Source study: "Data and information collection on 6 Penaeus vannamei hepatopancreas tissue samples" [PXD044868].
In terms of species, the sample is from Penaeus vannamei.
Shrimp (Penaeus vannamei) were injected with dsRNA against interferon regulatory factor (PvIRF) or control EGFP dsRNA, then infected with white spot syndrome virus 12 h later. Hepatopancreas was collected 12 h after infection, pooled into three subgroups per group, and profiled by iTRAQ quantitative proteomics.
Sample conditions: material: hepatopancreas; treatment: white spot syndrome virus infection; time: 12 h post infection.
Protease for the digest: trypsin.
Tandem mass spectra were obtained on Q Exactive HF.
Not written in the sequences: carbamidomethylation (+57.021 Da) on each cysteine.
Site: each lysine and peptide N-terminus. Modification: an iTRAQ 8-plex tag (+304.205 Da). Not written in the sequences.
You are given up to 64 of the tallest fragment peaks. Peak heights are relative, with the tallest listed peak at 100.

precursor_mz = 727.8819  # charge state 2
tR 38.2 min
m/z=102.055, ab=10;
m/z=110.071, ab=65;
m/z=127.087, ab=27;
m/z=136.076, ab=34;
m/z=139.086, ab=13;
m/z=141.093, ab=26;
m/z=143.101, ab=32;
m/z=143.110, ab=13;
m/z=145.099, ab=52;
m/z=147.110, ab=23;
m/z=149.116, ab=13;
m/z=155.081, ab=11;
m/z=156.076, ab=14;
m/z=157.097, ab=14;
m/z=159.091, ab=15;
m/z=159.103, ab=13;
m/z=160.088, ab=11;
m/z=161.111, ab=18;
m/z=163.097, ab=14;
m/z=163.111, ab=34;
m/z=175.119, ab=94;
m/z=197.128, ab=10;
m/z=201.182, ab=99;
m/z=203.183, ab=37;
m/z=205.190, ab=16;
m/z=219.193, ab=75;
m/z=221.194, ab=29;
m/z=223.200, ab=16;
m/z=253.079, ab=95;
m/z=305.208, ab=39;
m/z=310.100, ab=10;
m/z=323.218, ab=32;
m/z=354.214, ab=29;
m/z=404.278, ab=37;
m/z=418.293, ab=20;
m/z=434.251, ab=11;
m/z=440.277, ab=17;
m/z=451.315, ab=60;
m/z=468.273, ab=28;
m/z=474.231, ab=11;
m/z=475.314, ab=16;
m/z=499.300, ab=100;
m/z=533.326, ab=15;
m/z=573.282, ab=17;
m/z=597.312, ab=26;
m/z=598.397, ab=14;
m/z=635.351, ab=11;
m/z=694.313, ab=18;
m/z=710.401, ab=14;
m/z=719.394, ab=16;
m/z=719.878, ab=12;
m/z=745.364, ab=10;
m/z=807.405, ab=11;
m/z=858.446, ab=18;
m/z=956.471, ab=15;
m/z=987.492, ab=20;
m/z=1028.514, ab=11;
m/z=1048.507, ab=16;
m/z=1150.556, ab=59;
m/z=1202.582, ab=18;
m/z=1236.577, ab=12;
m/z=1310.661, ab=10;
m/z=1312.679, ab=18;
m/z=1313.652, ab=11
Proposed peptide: YEIMDGAPVR [confident, 99%]
Modified residues: only the fixed ones; Molecular formula: C57[13C]7H103N16[15N]O19S; Calculated mass: 1453.7542 Da; Error: -3.4 ppm; Bond coverage: 5 of 9; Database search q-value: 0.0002; Protein: Vacuolar protein sorting-associated protein 26 (C7M84_016997, A0A3R7LUW9); Residues the ladder does not order: M4-D5, G6-V9
Fragment ions:
m/z=102.055, ab=10, label=imm E;
m/z=110.071, ab=65, label=none;
m/z=127.087, ab=27, label=none;
m/z=136.076, ab=34, label=imm Y;
m/z=139.086, ab=13, label=none;
m/z=141.093, ab=26, label=none;
m/z=143.101, ab=32, label=none;
m/z=143.110, ab=13, label=none;
m/z=145.099, ab=52, label=none;
m/z=147.110, ab=23, label=none;
m/z=149.116, ab=13, label=none;
m/z=155.081, ab=11, label=none;
m/z=156.076, ab=14, label=none;
m/z=157.097, ab=14, label=none;
m/z=159.091, ab=15, label=none;
m/z=159.103, ab=13, label=none;
m/z=160.088, ab=11, label=none;
m/z=161.111, ab=18, label=none;
m/z=163.097, ab=14, label=none;
m/z=163.111, ab=34, label=none;
m/z=175.119, ab=94, label=y1;
m/z=197.128, ab=10, label=none;
m/z=201.182, ab=99, label=none;
m/z=203.183, ab=37, label=none;
m/z=205.190, ab=16, label=none;
m/z=219.193, ab=75, label=none;
m/z=221.194, ab=29, label=none;
m/z=223.200, ab=16, label=none;
m/z=253.079, ab=95, label=none;
m/z=305.208, ab=39, label=none;
m/z=310.100, ab=10, label=none;
m/z=323.218, ab=32, label=none;
m/z=354.214, ab=29, label=y3-NH3;
m/z=404.278, ab=37, label=none;
m/z=418.293, ab=20, label=none;
m/z=434.251, ab=11, label=none;
m/z=440.277, ab=17, label=a1;
m/z=451.315, ab=60, label=none;
m/z=468.273, ab=28, label=b1;
m/z=474.231, ab=11, label=none;
m/z=475.314, ab=16, label=none;
m/z=499.300, ab=100, label=y5;
m/z=533.326, ab=15, label=none;
m/z=573.282, ab=17, label=none;
m/z=597.312, ab=26, label=b2;
m/z=598.397, ab=14, label=none;
m/z=635.351, ab=11, label=none;
m/z=694.313, ab=18, label=none;
m/z=710.401, ab=14, label=b3;
m/z=719.394, ab=16, label=none;
m/z=719.878, ab=12, label=none;
m/z=745.364, ab=10, label=y7;
m/z=807.405, ab=11, label=none;
m/z=858.446, ab=18, label=y8;
m/z=956.471, ab=15, label=b5;
m/z=987.492, ab=20, label=y9;
m/z=1028.514, ab=11, label=none;
m/z=1048.507, ab=16, label=none;
m/z=1150.556, ab=59, label=none;
m/z=1202.582, ab=18, label=none;
m/z=1236.577, ab=12, label=none;
m/z=1310.661, ab=10, label=none;
m/z=1312.679, ab=18, label=none;
m/z=1313.652, ab=11, label=none